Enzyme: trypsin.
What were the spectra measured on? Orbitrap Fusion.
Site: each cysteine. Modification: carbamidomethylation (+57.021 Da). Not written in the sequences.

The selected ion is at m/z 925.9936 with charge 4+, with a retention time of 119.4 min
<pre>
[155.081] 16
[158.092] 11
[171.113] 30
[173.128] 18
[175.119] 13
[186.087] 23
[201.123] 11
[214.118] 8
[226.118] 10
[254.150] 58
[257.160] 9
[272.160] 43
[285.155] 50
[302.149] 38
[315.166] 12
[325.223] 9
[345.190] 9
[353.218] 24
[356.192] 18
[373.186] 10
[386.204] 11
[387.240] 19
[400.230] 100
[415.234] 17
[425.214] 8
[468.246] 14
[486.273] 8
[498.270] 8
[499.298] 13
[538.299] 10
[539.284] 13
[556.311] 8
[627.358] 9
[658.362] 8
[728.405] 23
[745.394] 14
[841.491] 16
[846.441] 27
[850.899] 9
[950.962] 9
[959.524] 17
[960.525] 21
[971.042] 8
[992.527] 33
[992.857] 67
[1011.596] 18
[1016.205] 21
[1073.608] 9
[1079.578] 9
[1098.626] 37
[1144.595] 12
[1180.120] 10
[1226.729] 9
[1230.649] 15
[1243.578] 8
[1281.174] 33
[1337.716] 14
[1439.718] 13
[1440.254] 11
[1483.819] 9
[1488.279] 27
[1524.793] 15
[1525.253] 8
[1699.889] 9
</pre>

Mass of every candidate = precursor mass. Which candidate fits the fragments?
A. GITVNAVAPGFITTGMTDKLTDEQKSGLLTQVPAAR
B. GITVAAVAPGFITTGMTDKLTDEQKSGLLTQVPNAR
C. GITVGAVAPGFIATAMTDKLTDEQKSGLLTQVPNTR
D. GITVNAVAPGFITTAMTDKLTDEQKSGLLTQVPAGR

Candidate D: GITVNAVAPGFITTAMTDKLTDEQKSGLLTQVPAGR.

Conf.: 99%
Ion assignments:
| m/z | ion |
|---|---|
| 155.081 | internal PG |
| 158.092 | y1-NH3+ |
| 171.113 | b2+ |
| 173.128 | internal TV-CO |
| 175.119 | y1+ |
| 186.087 | internal NA |
| 201.123 | internal TV |
| 214.118 | internal VN |
| 226.118 | internal APG |
| 254.150 | b3-H2O+ |
| 257.160 | internal QK |
| 272.160 | b3+ |
| 285.155 | internal VNA |
| 302.149 | internal PGF |
| 315.166 | internal TVN |
| 353.218 | b4-H2O+ |
| 356.192 | y7-NH3++ |
| 373.186 | internal APGF |
| 386.204 | internal EQK |
| 400.230 | y4+ |
| 415.234 | internal PGFI |
| 468.246 | b5-NH3+ |
| 499.298 | y5+ |
| 538.299 | b6-H2O+ |
| 539.284 | b6-NH3+ |
| 556.311 | b6+ |
| 627.358 | y6+ |
| 728.405 | y7+ |
| 841.491 | y8+ |
| 971.042 | y18++ |
| 992.527 | y28+++ |
| 992.857 | y28+++ M+1 |
| 1011.596 | y10+ |
| 1016.205 | y29+++ |
| 1098.626 | y11+ |
| 1144.595 | y21++ |
| 1180.120 | y22++ |
| 1226.729 | y12+ |
| 1230.649 | y23++ |
| 1281.174 | y24++ |
| 1337.716 | y25++ |
| 1483.819 | y14+ |
| 1488.279 | y28++ |
| 1699.889 | y16+ |
Another precursor seems to contribute: SAEAAAAVRDANDLTNELLTSNAANLR, 3+, precursor 924.47. Ions: y6+ 658.362, y7+ 745.394, y8+ 846.441, y9+ 959.524